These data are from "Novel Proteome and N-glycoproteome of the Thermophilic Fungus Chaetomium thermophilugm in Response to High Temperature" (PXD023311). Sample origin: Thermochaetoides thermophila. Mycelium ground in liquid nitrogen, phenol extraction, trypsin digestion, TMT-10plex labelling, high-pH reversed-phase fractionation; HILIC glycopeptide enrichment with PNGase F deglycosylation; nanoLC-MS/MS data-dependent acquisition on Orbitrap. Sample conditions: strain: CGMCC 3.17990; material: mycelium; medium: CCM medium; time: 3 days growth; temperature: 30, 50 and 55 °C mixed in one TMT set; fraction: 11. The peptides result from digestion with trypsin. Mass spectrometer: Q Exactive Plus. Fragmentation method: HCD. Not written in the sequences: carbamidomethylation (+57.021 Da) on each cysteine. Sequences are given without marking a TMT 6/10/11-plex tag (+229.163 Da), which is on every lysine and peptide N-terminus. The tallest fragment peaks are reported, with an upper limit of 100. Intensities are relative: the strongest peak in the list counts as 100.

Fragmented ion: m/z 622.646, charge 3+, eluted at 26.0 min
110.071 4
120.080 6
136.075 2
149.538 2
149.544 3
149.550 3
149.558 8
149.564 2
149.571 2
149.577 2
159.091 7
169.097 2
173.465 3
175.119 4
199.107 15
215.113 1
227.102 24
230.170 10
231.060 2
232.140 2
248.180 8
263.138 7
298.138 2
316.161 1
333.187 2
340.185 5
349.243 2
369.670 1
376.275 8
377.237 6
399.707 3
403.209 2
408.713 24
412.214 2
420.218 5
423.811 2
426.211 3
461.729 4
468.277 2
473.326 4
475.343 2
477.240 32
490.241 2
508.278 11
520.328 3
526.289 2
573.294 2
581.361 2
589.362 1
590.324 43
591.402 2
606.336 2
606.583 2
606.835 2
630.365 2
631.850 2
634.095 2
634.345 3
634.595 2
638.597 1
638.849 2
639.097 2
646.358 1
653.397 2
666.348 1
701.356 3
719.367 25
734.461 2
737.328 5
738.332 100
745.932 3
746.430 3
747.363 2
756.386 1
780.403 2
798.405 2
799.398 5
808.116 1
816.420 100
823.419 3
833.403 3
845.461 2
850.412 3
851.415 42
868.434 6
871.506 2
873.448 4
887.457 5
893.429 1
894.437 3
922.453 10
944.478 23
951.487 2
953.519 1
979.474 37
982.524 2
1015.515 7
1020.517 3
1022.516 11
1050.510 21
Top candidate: FMN(+0.98)DIAGAPELGSTGR
Confidence: 95%
Other possibilities: nothing close
Modified residues: deamidation on N3 | Calculated monoisotopic mass: 1864.9192 Da | Share of listed intensity explained: 78% | Protein: NADH-ubiquinone oxidoreductase 78 kDa subunit, mitochondrial (CTHT_0005960, G0RYA1) | Taxon: Chaetomium thermophilum | Observed mass: 1864.916 Da
Fragment ions: b4 = 738.332; y8 = 816.420; y6 = 590.324; b5 = 851.415; b7 = 979.474; y5 = 477.240; y7 = 719.367; y8++ = 408.713; int. PE = 227.102; y10 = 944.478; b8 = 1050.510; int. PE-CO = 199.107; b2 = 508.278; a8 = 1022.516; whole tag = 230.170; b6 = 922.453; y11 = 1015.515; F immonium = 120.080; b1 = 377.237; int. PEL = 340.185; y4 = 420.218; y9 = 887.457; y8-NH3 = 799.398; y1 = 175.119; a5 = 823.419; y7-H2O = 701.356; y8-H2O++ = 399.707; b5-H2O = 833.403; y3 = 333.187; int. AP = 169.097; y2 = 232.140; int. N(+0.98)D = 231.060; y8-H2O = 798.405; int. APE = 298.138; y6-NH3 = 573.294; a1 = 349.243; y2-NH3 = 215.113; y3-NH3 = 316.161